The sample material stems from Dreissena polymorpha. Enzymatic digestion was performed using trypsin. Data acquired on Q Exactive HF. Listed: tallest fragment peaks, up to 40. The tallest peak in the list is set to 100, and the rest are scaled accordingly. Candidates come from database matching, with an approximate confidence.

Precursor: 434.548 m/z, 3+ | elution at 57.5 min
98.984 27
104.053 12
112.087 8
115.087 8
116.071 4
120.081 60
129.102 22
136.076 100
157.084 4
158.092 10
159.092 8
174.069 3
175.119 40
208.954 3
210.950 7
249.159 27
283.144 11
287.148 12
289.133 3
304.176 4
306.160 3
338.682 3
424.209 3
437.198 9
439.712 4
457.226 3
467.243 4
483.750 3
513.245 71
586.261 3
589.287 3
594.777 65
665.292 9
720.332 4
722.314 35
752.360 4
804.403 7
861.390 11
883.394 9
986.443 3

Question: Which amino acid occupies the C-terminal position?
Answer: The residue is arginine (R).

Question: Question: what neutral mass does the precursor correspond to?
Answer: The m/z less the proton mass (1.00728), all multiplied by 3, is 1300.622 Da.

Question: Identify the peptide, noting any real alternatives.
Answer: LYFRGPMMMR
Reliability: secure, 99%

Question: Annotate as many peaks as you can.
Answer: M immonium 104.053, R-NH3 immonium 112.087, F immonium 120.081, Y immonium 136.076, y1-NH3 158.092, y1 175.119, a2 249.159, y2-NH3 289.133, int(FR) 304.176, y2 306.160, y3 437.198, y7++ 439.712, int(YFR) 467.243, y8++ 513.245, y9-NH3++ 586.261, y9++ 594.777, y5 665.292, y6 722.314, y7-NH3 861.390

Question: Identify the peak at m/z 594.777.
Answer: The annotation at m/z 594.777 is y9++, which stands for the last 9 residues (YFRGPMMMR), charge 2+.

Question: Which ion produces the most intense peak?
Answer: At m/z 136.076 the ion is Y immonium, which denotes the immonium ion of tyrosine.

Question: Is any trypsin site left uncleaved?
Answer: Number missed: 1, directly after R4.